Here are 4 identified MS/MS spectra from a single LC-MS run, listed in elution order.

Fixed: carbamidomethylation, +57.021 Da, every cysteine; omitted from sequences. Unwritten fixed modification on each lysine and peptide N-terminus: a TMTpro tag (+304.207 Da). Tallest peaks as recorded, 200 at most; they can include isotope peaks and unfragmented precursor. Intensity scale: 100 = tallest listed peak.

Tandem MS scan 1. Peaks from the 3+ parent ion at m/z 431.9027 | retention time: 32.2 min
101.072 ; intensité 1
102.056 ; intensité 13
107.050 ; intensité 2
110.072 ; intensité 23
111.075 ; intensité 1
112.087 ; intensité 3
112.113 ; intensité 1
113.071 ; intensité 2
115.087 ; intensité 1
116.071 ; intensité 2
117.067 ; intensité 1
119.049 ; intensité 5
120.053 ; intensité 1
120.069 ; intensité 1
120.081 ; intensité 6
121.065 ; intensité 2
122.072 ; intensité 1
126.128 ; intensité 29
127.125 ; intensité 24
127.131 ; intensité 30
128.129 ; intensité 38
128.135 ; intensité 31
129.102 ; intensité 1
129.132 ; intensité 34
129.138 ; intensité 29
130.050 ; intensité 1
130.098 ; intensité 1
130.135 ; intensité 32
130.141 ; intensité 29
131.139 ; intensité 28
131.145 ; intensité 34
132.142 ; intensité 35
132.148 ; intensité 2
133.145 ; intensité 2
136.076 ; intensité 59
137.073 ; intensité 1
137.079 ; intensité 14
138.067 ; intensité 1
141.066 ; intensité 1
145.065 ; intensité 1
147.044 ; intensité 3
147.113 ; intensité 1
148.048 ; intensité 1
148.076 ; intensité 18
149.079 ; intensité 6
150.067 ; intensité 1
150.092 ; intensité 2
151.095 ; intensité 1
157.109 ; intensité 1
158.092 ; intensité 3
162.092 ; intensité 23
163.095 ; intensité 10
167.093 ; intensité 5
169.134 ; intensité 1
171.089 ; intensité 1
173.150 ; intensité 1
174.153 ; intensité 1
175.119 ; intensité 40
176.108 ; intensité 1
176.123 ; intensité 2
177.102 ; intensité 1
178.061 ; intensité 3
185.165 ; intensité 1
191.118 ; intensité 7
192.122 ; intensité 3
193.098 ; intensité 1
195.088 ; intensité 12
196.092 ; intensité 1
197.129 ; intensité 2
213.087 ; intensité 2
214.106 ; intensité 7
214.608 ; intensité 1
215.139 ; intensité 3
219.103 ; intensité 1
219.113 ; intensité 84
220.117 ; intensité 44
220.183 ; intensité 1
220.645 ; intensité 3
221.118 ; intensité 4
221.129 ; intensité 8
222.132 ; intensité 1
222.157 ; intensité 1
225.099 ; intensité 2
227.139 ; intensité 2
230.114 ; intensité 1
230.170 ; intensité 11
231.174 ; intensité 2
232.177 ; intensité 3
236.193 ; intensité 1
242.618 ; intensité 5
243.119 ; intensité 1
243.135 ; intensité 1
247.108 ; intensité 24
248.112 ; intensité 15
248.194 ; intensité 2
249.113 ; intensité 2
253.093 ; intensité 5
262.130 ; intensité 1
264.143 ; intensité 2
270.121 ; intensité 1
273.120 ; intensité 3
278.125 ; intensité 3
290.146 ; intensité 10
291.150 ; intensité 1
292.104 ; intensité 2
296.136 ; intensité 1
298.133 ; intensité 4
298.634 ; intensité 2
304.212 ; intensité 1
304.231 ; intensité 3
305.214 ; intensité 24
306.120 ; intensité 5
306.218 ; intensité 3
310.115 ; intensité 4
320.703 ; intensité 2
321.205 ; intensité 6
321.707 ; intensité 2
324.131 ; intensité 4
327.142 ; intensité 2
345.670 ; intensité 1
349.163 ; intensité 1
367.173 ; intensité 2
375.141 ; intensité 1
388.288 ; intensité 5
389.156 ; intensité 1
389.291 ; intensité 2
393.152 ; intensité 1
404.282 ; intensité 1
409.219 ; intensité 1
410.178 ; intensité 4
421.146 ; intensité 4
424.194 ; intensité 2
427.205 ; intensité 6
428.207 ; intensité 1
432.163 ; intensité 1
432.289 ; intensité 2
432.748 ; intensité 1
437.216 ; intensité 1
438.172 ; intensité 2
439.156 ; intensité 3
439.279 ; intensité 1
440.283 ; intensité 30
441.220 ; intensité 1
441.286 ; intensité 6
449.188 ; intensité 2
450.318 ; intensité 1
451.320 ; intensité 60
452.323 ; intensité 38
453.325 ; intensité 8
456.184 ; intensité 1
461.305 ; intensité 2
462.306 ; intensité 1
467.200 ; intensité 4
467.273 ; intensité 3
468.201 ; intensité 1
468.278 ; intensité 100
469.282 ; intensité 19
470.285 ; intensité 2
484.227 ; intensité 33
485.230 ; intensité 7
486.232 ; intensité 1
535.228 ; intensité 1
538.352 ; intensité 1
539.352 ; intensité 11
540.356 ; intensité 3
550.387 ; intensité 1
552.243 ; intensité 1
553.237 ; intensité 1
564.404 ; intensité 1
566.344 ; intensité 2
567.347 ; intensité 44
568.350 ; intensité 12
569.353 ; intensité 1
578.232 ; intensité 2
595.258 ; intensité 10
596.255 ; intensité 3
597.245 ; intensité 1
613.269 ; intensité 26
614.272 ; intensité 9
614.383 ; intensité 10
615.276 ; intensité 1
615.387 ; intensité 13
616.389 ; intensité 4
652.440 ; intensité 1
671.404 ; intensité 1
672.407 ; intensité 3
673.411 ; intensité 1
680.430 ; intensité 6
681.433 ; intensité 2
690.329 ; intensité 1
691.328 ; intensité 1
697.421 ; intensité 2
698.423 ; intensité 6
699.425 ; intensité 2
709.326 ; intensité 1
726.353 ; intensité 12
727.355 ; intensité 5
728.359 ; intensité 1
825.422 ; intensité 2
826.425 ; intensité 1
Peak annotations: 175.12 = y1 +R | 290.15 = y2 +D | 427.21 = y3 +H | 214.11 = y3^2 | 484.23 = y4 +G | 242.62 = y4^2 | 613.27 = y5 +E | 726.35 = y6 +L | 825.42 = y7 +V | 468.28 = b1 +Y | 567.35 = b2 +V | 680.43 = b3 +L | 157.11 = y1-H2O | 158.09 = y1-NH3 | 273.12 = y2-NH3 | 410.18 = y3-NH3 | 467.20 = y4-NH3 | 595.26 = y5-H2O | 298.13 = y5-H2O^2 | 709.33 = y6-NH3 | 440.28 = a1 | 539.35 = a2 | 652.44 = a3 | 167.09 = internal-GH-CO | 195.09 = internal-GH | 215.14 = internal-LE-CO | 225.10 = internal-HD-CO | 243.14 = internal-LE | 253.09 = internal-HD | 306.12 = internal-EGH-H2O | 310.12 = internal-GHD | 324.13 = internal-EGH | 437.22 = internal-LEGH | 439.16 = internal-EGHD | 102.06 = imm E | 110.07 = imm H | 112.09 = imm R-NH3 | 136.08 = imm Y | 305.21 = cleaved tag | 126.13 = tag reporter | 127.13 = tag reporter | 127.13 = tag reporter | 128.13 = tag reporter | 128.14 = tag reporter | 129.13 = tag reporter | 129.14 = tag reporter | 130.14 = tag reporter | 130.14 = tag reporter | 131.14 = tag reporter | 131.15 = tag reporter | 132.14 = tag reporter | 132.15 = tag reporter | 133.15 = tag reporter | 111.08 = imm H isotope | 137.08 = imm Y isotope | 176.12 = y1 isotope | 196.09 = internal-GH isotope | 214.61 = y3^2 isotope | 243.12 = y4^2 isotope | 291.15 = y2 isotope | 298.63 = y5-H2O^2 isotope | 306.22 = cleaved tag isotope | 428.21 = y3 isotope | 441.29 = a1 isotope | 468.20 = y4-NH3 isotope | 469.28 = b1 isotope | 470.29 = b1 2nd isotope | 485.23 = y4 isotope | 486.23 = y4 2nd isotope | 540.36 = a2 isotope | 568.35 = b2 isotope | 569.35 = b2 2nd isotope | 614.27 = y5 isotope | 615.28 = y5 2nd isotope | 681.43 = b3 isotope | 727.36 = y6 isotope | 728.36 = y6 2nd isotope | 826.43 = y7 isotope
Likeliest peptide: YVLEGHDR selected as M+1 (very high, 99%)
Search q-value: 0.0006

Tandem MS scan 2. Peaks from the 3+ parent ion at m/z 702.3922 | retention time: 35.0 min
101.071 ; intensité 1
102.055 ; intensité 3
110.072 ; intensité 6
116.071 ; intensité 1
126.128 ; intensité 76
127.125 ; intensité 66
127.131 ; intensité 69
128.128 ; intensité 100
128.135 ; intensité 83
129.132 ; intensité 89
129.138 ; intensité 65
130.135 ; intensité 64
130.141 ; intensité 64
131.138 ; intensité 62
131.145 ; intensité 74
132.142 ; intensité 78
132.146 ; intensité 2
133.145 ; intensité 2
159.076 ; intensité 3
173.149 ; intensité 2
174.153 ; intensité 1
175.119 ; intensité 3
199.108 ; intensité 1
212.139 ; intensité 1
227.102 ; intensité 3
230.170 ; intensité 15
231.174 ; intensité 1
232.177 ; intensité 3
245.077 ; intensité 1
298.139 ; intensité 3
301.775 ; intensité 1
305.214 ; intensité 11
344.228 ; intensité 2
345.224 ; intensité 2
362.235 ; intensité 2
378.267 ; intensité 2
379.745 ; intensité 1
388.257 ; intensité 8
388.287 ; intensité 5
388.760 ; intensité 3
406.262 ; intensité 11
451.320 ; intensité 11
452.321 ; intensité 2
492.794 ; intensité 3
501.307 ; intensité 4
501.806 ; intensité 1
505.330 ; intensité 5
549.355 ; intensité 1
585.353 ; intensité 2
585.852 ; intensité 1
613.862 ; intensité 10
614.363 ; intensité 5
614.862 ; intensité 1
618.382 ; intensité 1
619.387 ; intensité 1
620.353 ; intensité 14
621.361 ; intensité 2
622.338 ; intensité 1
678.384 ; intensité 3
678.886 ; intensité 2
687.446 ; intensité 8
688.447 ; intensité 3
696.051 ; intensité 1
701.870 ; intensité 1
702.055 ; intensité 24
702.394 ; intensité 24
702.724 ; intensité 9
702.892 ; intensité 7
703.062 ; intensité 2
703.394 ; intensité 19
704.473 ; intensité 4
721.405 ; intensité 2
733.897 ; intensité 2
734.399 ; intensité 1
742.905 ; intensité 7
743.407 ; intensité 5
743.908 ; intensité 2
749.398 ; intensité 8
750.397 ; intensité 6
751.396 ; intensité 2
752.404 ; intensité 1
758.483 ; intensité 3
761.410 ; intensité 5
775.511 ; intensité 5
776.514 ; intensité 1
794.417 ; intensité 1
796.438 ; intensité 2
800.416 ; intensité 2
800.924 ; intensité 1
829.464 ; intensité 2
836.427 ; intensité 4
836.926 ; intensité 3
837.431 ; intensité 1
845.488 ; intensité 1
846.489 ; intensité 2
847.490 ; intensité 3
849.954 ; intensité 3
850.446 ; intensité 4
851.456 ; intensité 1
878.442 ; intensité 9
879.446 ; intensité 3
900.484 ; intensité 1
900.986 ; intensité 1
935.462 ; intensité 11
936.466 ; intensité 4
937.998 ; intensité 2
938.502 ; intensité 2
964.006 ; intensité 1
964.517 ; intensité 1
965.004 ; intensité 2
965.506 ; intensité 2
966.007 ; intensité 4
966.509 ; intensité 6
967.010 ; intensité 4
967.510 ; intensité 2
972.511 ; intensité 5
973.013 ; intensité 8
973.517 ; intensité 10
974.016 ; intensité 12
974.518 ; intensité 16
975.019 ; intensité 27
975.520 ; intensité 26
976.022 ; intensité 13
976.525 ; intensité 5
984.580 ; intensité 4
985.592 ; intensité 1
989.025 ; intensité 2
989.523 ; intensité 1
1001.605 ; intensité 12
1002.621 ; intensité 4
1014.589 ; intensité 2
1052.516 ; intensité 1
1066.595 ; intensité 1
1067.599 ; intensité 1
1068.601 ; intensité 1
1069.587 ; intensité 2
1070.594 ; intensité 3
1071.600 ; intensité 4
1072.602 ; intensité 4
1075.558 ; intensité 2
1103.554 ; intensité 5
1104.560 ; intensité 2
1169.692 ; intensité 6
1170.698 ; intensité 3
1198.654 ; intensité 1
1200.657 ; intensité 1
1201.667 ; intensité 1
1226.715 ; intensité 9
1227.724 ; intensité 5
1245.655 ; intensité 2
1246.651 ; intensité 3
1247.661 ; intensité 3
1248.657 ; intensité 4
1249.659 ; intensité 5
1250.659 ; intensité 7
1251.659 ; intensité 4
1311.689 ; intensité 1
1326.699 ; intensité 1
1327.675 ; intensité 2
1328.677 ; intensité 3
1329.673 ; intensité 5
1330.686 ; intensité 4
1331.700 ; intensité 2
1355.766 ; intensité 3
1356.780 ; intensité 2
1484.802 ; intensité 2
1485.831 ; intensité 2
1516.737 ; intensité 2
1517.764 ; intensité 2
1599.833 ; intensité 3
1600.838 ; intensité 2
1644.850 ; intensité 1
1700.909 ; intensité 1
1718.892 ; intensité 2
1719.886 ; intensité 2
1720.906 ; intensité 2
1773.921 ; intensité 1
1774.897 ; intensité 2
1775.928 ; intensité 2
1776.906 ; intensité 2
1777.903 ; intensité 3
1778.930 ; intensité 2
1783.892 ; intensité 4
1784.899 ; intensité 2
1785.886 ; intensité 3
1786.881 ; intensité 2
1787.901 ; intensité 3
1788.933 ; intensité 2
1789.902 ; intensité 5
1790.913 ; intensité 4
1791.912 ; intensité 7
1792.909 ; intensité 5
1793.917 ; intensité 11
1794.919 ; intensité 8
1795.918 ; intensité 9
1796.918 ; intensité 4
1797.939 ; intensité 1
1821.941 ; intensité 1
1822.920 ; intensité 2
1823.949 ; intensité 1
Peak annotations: 451.32 = y1 +K | 704.47 = y3 +PR | 775.51 = y4 +A | 388.26 = y4^2 | 1001.61 = y6 +PE | 501.31 = y6^2 | 1169.69 = y8 +PA | 585.35 = y8^2 | 1226.72 = y9 +G | 613.86 = y9^2 | 1355.77 = y10 +E | 678.38 = y10^2 | 1484.80 = y11 +E | 742.91 = y11^2 | 1599.83 = y12 +D | 800.42 = y12^2 | 849.95 = y13^2 +V | 406.26 = b1 +T | 505.33 = b2 +V | 620.35 = b3 +D | 749.40 = b4 +E | 878.44 = b5 +E | 935.46 = b6 +G | 1103.55 = b8 +PA | 687.45 = y3-NH3 | 344.23 = y3-NH3^2 | 758.48 = y4-NH3 | 379.75 = y4-NH3^2 | 984.58 = y6-NH3 | 492.79 = y6-NH3^2 | 733.90 = y11-H2O^2 | 378.27 = a1 | 721.41 = a4 | 850.45 = a5 | 1075.56 = a8 | 696.05 = precursor-H2O^3 | 702.06 = precursor^3 | 199.11 = internal-PE-CO | 227.10 = internal-PE | 245.08 = internal-DE | 298.14 = internal-APE | 102.06 = imm E | 305.21 = cleaved tag | 126.13 = tag reporter | 127.13 = tag reporter | 127.13 = tag reporter | 128.13 = tag reporter | 128.14 = tag reporter | 129.13 = tag reporter | 129.14 = tag reporter | 130.14 = tag reporter | 130.14 = tag reporter | 131.14 = tag reporter | 131.15 = tag reporter | 132.14 = tag reporter | 132.15 = tag reporter | 133.15 = tag reporter | 388.76 = y4^2 isotope | 452.32 = y1 isotope | 501.81 = y6^2 isotope | 585.85 = y8^2 isotope | 614.36 = y9^2 isotope | 614.86 = y9^2 2nd isotope | 621.36 = b3 isotope | 678.89 = y10^2 isotope | 688.45 = y3-NH3 isotope | 702.39 = precursor^3 isotope | 702.72 = precursor^3 2nd isotope | 703.06 = precursor^3 3rd isotope | 734.40 = y11-H2O^2 isotope | 743.41 = y11^2 isotope | 743.91 = y11^2 2nd isotope | 750.40 = b4 isotope | 751.40 = b4 2nd isotope | 752.40 = b4 3rd isotope | 776.51 = y4 isotope | 800.92 = y12^2 isotope | 851.46 = a5 isotope | 879.45 = b5 isotope | 936.47 = b6 isotope | 1104.56 = b8 isotope | 1170.70 = y8 isotope | 1227.72 = y9 isotope | 1356.78 = y10 isotope | 1600.84 = y12 isotope
Likeliest peptide: TVDEEGPAPEAPRK selected as M+1 (very high, 99%)
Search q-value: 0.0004

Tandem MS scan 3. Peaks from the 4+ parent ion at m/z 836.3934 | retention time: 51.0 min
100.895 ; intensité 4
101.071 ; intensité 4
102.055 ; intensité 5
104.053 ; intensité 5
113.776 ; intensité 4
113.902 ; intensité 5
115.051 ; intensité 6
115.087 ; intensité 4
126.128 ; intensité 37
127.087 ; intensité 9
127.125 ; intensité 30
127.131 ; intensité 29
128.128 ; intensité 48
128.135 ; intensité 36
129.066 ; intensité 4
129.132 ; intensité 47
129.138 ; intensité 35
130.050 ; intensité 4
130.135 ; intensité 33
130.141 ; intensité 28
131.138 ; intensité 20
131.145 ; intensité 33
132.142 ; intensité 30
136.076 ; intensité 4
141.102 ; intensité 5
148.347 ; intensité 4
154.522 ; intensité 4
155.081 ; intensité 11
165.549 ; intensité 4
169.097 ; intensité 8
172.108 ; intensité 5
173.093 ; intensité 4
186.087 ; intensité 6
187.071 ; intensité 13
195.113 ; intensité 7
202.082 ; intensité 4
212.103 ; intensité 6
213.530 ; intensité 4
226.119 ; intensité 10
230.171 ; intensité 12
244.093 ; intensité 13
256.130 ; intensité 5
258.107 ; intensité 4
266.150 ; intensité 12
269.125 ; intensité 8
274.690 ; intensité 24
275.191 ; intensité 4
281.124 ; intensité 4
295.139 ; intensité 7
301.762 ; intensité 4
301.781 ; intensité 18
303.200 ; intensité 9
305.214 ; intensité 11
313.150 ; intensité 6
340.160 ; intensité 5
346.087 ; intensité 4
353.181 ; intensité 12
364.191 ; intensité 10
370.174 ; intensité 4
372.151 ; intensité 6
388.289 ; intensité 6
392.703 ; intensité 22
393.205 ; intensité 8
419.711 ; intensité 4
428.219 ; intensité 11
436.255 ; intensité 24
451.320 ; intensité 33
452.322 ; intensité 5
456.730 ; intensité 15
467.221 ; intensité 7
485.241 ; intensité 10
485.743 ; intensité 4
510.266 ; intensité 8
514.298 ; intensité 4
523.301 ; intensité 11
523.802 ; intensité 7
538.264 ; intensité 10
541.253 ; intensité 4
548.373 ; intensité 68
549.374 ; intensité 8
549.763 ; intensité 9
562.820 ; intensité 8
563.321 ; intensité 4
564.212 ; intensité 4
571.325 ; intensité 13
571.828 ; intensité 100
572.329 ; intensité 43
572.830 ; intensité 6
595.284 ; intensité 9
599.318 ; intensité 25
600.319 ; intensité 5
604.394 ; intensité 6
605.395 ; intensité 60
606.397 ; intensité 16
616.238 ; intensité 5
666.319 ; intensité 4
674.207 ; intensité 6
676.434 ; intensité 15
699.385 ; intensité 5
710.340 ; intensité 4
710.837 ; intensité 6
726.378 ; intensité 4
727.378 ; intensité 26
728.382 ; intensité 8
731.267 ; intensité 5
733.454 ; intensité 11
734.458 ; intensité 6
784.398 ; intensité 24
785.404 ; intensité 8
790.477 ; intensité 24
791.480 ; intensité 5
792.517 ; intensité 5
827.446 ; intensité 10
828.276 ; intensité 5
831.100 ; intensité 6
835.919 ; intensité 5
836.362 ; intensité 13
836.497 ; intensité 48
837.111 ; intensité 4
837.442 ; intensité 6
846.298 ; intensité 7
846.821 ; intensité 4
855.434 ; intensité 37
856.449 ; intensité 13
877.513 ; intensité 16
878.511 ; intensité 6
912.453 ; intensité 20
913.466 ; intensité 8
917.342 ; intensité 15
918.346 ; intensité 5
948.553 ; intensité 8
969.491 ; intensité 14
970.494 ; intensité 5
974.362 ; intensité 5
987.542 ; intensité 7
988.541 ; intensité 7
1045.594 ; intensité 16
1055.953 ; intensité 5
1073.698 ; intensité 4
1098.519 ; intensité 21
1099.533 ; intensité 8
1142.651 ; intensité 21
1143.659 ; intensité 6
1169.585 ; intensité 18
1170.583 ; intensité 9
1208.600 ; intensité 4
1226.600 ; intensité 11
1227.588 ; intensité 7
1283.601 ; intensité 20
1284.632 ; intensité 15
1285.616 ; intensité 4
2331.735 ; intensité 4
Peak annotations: 451.32 = y1 +K | 548.37 = y2 +P | 274.69 = y2^2 | 605.40 = y3 +G | 303.20 = y3^2 | 676.43 = y4 +A | 733.45 = y5 +G | 790.48 = y6 +G | 877.51 = y7 +S | 948.55 = y8 +A | 1045.59 = y9 +P | 523.30 = y9^2 | 1142.65 = y10 +P | 571.83 = y10^2 | 436.26 = b1 +M | 599.32 = b2 +Y | 727.38 = b3 +Q | 784.40 = b4 +G | 855.43 = b5 +A | 912.45 = b6 +G | 1098.52 = b8 +GE | 1283.60 = b11 +AGG | 514.30 = y9-H2O^2 | 562.82 = y10-H2O^2 | 571.33 = a2 | 699.39 = a3 | 827.45 = a5 | 115.05 = internal-GG | 127.09 = internal-GP-CO | 129.07 = internal-GA | 141.10 = internal-AP-CO | 155.08 = internal-GP | 169.10 = internal-AP | 186.09 = internal-QG | 187.07 = internal-GE | 195.11 = internal-PP | 202.08 = internal-SGG | 212.10 = internal-GGP | 226.12 = internal-PGA | 244.09 = internal-GGE | 256.13 = internal-PAS | 258.11 = internal-GEA | 266.15 = internal-APP | 269.13 = internal-GGPG | 313.15 = internal-PGAS | 346.09 = internal-DDD | 353.18 = internal-PPAS | 370.17 = internal-PGASG | 101.07 = imm Q | 102.06 = imm E | 104.05 = imm M | 136.08 = imm Y | 305.21 = cleaved tag | 126.13 = tag reporter | 127.13 = tag reporter | 127.13 = tag reporter | 128.13 = tag reporter | 128.14 = tag reporter | 129.13 = tag reporter | 129.14 = tag reporter | 130.14 = tag reporter | 130.14 = tag reporter | 131.14 = tag reporter | 131.15 = tag reporter | 132.14 = tag reporter | 275.19 = y2^2 isotope | 452.32 = y1 isotope | 523.80 = y9^2 isotope | 549.37 = y2 isotope | 563.32 = y10-H2O^2 isotope | 572.33 = y10^2 isotope | 572.83 = y10^2 2nd isotope | 600.32 = b2 isotope | 606.40 = y3 isotope | 728.38 = b3 isotope | 734.46 = y5 isotope | 785.40 = b4 isotope | 791.48 = y6 isotope | 878.51 = y7 isotope | 1143.66 = y10 isotope
Likeliest peptide: MYQGAGGEAGGPGASGMDDDAPPASGGAGPK selected as M+1 (very high, 99%)
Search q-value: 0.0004

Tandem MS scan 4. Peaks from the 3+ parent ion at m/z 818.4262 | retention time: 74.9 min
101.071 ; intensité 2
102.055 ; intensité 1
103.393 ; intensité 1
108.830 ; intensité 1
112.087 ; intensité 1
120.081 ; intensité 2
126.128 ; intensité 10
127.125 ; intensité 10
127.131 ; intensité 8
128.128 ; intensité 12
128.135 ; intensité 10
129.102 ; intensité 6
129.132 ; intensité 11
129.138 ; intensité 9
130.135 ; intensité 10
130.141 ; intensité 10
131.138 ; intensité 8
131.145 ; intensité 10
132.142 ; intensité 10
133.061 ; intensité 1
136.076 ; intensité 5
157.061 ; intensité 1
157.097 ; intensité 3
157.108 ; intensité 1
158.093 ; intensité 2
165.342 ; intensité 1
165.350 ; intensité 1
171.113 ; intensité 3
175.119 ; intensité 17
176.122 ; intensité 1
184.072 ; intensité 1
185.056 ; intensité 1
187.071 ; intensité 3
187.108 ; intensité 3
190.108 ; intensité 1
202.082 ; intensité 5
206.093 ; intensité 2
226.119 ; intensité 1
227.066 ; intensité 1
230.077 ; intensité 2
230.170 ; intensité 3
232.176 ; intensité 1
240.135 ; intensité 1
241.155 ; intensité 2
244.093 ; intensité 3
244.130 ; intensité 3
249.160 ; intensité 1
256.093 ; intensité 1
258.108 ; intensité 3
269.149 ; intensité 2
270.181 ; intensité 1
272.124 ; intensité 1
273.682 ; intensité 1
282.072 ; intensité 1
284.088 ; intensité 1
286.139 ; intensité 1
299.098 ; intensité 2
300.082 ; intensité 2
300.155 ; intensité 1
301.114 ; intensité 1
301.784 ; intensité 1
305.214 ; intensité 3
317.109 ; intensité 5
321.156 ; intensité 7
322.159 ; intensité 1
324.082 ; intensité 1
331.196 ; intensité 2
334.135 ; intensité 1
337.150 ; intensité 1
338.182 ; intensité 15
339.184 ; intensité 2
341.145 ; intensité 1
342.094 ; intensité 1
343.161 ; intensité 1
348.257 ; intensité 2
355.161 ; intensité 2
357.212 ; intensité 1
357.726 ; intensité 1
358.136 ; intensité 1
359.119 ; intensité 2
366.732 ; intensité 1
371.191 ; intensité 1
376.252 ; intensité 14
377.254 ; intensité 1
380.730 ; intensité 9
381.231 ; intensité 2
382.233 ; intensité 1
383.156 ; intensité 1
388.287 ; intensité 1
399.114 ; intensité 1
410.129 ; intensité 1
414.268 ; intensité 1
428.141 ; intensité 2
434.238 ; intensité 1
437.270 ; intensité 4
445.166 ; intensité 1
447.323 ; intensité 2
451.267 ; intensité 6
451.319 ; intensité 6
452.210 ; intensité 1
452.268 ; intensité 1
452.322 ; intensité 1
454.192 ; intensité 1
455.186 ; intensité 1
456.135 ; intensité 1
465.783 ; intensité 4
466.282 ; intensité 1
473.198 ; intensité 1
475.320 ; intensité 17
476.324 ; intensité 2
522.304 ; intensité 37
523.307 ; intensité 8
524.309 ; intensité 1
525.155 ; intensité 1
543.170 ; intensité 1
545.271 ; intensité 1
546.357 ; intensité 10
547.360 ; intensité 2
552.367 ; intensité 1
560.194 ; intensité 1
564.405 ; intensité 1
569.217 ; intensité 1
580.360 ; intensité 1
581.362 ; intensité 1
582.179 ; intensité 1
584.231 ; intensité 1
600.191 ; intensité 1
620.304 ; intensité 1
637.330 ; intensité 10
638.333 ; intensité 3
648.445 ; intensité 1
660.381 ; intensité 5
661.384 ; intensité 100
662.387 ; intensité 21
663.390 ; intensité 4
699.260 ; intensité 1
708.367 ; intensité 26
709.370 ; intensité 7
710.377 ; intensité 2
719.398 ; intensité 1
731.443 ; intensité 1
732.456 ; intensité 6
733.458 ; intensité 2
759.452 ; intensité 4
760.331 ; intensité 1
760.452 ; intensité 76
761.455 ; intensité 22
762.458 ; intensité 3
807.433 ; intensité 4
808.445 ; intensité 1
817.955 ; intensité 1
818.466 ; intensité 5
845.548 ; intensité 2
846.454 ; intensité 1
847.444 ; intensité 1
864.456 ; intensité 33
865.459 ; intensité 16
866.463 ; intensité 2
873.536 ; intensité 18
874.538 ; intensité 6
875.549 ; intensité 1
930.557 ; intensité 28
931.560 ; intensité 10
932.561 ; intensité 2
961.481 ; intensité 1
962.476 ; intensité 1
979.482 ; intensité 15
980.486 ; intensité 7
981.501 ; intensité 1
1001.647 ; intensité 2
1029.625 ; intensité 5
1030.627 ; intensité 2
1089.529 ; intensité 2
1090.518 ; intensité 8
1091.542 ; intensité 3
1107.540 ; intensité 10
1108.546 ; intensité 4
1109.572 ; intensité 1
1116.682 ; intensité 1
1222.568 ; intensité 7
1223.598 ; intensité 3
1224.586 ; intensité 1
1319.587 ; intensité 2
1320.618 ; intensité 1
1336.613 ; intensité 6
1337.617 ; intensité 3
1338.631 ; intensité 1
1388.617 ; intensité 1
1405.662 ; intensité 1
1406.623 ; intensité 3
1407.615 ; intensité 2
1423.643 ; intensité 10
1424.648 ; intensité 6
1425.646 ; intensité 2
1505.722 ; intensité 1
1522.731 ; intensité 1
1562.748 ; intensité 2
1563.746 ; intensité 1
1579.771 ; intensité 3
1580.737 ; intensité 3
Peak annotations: 175.12 = y1 +R | 338.18 = y2 +Y | 451.27 = y3 +I | 522.30 = y4 +A | 637.33 = y5 +D | 708.37 = y6 +A | 807.43 = y7 +V | 864.46 = y8 +G | 979.48 = y9 +D | 1107.54 = y10 +Q | 1222.57 = y11 +D | 1336.61 = y12 +N | 1423.64 = y13 +S | 376.25 = b1 +A | 475.32 = b2 +V | 546.36 = b3 +A | 661.38 = b4 +D | 760.45 = b5 +V | 873.54 = b6 +I | 930.56 = b7 +G | 1029.63 = b8 +V | 157.11 = y1-H2O | 158.09 = y1-NH3 | 321.16 = y2-NH3 | 434.24 = y3-NH3 | 620.30 = y5-NH3 | 846.45 = y8-H2O | 961.48 = y9-H2O | 1089.53 = y10-H2O | 1090.52 = y10-NH3 | 545.27 = y10-H2O^2 | 1319.59 = y12-NH3 | 1406.62 = y13-NH3 | 348.26 = a1 | 447.32 = a2 | 732.46 = a5 | 129.10 = internal-GV-CO | 157.10 = internal-GV | 171.11 = internal-VA | 184.07 = internal-SN-H2O | 187.07 = internal-AD | 187.11 = internal-VS | 202.08 = internal-SN | 226.12 = internal-GVS-H2O | 230.08 = internal-ND | 244.09 = internal-DQ | 244.13 = internal-GVS | 258.11 = internal-ADA | 270.18 = internal-VIG | 272.12 = internal-DGV | 286.14 = internal-VAD | 299.10 = internal-SND-H2O | 300.16 = internal-DAI | 301.11 = internal-QDG | 317.11 = internal-SND | 343.16 = internal-DGVA | 357.21 = internal-IGVS | 358.14 = internal-NDQ | 359.12 = internal-DQD | 371.19 = internal-ADAI | 445.17 = internal-SNDQ | 101.07 = imm Q | 112.09 = imm R-NH3 | 136.08 = imm Y | 305.21 = cleaved tag | 126.13 = tag reporter | 127.13 = tag reporter | 127.13 = tag reporter | 128.13 = tag reporter | 128.14 = tag reporter | 129.13 = tag reporter | 129.14 = tag reporter | 130.14 = tag reporter | 130.14 = tag reporter | 131.14 = tag reporter | 131.15 = tag reporter | 132.14 = tag reporter | 176.12 = y1 isotope | 322.16 = y2-NH3 isotope | 339.18 = y2 isotope | 377.25 = b1 isotope | 452.27 = y3 isotope | 476.32 = b2 isotope | 523.31 = y4 isotope | 524.31 = y4 2nd isotope | 547.36 = b3 isotope | 638.33 = y5 isotope | 662.39 = b4 isotope | 663.39 = b4 2nd isotope | 709.37 = y6 isotope | 710.38 = y6 2nd isotope | 733.46 = a5 isotope | 761.46 = b5 isotope | 762.46 = b5 2nd isotope | 865.46 = y8 isotope | 866.46 = y8 2nd isotope | 874.54 = b6 isotope | 931.56 = b7 isotope | 932.56 = b7 2nd isotope | 962.48 = y9-H2O isotope | 980.49 = y9 isotope | 1030.63 = b8 isotope | 1108.55 = y10 isotope | 1337.62 = y12 isotope | 1338.63 = y12 2nd isotope | 1407.62 = y13-NH3 isotope | 1424.65 = y13 isotope | 1425.65 = y13 2nd isotope
Likeliest peptide: AVADVIGVSNDQDGVADAIYR selected as M+1 (very high, 99%)
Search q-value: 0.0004

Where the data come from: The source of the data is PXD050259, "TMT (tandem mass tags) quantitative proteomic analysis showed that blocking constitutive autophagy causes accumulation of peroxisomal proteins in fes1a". This one is from Arabidopsis thaliana. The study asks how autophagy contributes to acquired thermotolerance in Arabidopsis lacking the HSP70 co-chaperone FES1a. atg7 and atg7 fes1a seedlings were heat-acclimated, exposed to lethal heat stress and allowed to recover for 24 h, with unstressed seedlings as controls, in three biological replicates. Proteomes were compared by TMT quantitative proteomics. Recorded for this sample: material: seedlings; medium: MS solid medium. Proteolytic enzyme: trypsin. Mass spectrometer: Q Exactive HF. Fragmentation method: HCD.